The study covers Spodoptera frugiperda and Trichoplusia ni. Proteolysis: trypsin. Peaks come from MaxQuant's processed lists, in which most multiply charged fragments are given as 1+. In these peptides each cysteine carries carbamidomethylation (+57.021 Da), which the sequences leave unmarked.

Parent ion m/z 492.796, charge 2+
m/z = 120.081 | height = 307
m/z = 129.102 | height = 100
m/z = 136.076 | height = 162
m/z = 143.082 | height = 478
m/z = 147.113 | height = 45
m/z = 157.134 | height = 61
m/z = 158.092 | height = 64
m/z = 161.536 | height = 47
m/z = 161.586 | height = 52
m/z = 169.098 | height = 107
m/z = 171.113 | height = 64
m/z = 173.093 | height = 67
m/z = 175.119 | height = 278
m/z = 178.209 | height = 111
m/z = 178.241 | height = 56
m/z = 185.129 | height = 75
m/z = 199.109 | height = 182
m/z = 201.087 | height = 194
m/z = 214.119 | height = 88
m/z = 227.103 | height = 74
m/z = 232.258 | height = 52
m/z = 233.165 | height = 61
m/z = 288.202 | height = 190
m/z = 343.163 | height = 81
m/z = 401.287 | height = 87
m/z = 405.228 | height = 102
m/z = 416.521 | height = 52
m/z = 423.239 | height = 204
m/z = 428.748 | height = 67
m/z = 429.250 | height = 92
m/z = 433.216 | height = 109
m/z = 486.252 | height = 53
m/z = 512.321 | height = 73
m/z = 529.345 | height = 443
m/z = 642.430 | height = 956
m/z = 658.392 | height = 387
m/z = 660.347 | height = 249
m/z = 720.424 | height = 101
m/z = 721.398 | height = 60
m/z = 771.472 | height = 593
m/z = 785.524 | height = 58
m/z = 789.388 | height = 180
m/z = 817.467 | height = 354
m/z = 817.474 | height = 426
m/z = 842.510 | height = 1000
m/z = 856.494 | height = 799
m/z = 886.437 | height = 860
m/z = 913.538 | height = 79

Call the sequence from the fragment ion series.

Taking the precursor at m/z 492.796 with its charge of 2+, we get a neutral mass of 983.577 Da.

Start at 19.018 (water plus a proton) and follow the y series from the C-terminus:
y1 175.119: +156.101 = R
y2 288.202: +113.083 = L/I
y3 401.287: +113.085 = L/I
y4 529.345: +128.058 = Q
y5 642.430: +113.085 = L/I
y6 771.472: +129.042 = E
y7 842.510: +71.038 = A
From the final y ion to the full peptide (MH+): 142.07 = maybe A + A

Starting from a proton (1.007), the b series reads from the N-terminus:
b2 143.082: +142.075 = maybe A + A
b3 214.119: +71.037 = A
b4 343.163: +129.044 = E

Combined: [142.075 Da]AELQLLR. These steps give only the mass of each gap. Any L could be I.

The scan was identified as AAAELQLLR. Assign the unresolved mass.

Gap 142.075 -> AA (142.074)
Calculated mass 983.576 Da; observed 983.577 Da.

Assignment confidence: very high, 99%
Matched peaks:
143.082 b2
158.092 y1-NH3
173.093 internal AE-CO
175.119 y1
201.087 internal AE
214.119 b3
288.202 y2
343.163 b4
401.287 y3
512.321 y4-NH3
529.345 y4
642.430 y5
771.472 y6
842.510 y7